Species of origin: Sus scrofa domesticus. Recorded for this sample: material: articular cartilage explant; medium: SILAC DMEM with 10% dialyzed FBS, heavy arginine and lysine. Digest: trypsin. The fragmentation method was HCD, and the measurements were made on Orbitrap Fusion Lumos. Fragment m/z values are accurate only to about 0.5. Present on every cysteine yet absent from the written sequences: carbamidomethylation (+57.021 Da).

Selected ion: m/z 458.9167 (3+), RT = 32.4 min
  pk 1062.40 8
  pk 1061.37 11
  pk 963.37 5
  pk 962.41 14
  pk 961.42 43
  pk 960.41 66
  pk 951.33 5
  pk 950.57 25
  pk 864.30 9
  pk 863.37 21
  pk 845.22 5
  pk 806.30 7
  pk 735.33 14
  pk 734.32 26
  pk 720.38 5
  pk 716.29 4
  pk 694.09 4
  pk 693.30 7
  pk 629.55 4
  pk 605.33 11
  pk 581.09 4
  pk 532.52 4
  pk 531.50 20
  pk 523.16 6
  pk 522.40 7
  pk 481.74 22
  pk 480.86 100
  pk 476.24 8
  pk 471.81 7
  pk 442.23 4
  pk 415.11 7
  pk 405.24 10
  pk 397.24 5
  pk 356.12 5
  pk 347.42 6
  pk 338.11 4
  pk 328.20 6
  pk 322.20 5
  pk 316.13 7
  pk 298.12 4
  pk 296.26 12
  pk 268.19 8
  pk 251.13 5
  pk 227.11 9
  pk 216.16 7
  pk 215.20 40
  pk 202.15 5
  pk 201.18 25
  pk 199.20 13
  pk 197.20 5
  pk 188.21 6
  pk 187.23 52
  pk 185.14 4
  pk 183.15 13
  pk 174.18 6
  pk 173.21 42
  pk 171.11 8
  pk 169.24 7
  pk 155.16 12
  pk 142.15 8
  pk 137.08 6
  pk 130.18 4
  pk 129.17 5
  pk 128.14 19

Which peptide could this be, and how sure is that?
VTLTPEEEAHLK(+8.01)
Match probability: 0.99
Not ruled out: nothing close

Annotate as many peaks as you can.
* 137.08 = y1-H2O
* 155.16 = y1
* 173.21 = a2
* 183.15 = b2-H2O
* 201.18 = b2
* 251.13 = y2-NH3
* 268.19 = y2
* 397.24 = b4-H2O
* 405.24 = y3
* 415.11 = b4
* 476.24 = y4
* 480.86 = y8^2
* 531.50 = y9^2
* 605.33 = y5
* 716.29 = y6-H2O
* 734.32 = y6
* 735.33 = y6 iso1
* 863.37 = y7
* 864.30 = y7 iso1
* 960.41 = y8
* 961.42 = y8 iso1
* 1061.37 = y9
* 1062.40 = y9 iso1